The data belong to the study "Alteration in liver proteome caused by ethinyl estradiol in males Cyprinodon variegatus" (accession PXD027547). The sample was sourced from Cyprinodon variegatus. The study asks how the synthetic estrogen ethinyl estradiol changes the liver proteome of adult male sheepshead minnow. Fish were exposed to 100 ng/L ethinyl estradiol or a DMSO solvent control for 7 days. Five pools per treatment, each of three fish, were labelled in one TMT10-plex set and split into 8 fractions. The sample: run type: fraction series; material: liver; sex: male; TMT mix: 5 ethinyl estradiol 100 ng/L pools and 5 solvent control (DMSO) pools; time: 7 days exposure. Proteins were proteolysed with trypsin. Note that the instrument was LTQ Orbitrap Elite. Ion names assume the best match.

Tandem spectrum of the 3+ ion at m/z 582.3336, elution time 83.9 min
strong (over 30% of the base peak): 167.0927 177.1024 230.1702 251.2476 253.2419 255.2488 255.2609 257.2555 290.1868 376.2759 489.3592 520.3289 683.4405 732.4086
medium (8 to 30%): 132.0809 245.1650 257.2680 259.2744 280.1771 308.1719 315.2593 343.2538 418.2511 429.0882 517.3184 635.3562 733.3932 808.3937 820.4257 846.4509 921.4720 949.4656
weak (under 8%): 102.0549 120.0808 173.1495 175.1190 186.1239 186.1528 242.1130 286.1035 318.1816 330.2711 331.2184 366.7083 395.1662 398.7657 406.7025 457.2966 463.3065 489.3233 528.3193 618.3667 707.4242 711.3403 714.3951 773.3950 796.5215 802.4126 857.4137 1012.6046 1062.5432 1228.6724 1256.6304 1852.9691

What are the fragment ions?
y1 +K[TMT6plex] (376.28), y2 +I (489.36), y3 +H[Carbamidomethyl] (683.44), y4 +I (796.52), y4 2+ (398.77), y6 +SE (1012.60), y8 +TD (1228.67), b1 +[TMT6plex]-T (331.22), b2 +S (418.25), b3 +V (517.32), b4 +T (618.37), b5 +D (733.39), b6 +S (820.43), b7 +E (949.47), b8 +I (1062.54), b9 +H[Carbamidomethyl] (1256.63), b6-H2O (802.41), a3 (489.32), a7 (921.47), imm(E) (102.05), whole tag (230.17)

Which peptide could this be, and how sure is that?
- [TMT6plex]-TSVTDSEIH[Carbamidomethyl]IK[TMT6plex] - probable

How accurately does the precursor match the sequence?
The computed m/z is 582.3330; the error is therefore +1.0 ppm.

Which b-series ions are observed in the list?
b1, b2, b3, b4, b5, b6, b7, b8 and b9.